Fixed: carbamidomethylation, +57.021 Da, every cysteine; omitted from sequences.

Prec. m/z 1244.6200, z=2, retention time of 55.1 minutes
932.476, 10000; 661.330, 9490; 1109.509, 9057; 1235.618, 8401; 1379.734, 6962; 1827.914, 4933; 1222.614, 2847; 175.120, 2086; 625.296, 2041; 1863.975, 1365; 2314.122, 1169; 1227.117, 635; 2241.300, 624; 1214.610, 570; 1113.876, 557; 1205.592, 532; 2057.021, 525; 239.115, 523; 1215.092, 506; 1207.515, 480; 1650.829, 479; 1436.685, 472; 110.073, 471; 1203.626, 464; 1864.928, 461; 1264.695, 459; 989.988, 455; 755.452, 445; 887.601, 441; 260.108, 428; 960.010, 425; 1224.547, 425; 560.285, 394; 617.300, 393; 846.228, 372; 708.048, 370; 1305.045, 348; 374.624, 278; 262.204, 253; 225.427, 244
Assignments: y1 +R (175.120), y5 (560.285), y6 +T (661.330), y9 +FWD (1109.509), y12 +LVD (1436.685), y14 +TI (1650.829), y16++ +GR (932.476), y17++ +D (989.988), b2 +HT (239.115), b6 (625.296), b13 (1379.734), b16 +FWD (1827.914), b19 +TAG (2057.021), b21 +QE (2314.122), y10-NH3 (1207.515), precursor-H2O++ (1235.618), Imm-H (110.073)
Proposed sequence: HTATVDGRTILVDFWDTAGQER
Conf.: confident
Mods: none; Chemical formula: C108H166N32O36; Precursor error: +4.5 ppm; Explained intensity: 81%; From protein: Rab-like protein 2B (RABL2B, Q9UNT1); Location: 61-82

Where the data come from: The sample was obtained from Homo sapiens. Digestion was done with trypsin. The fragmentation method was HCD.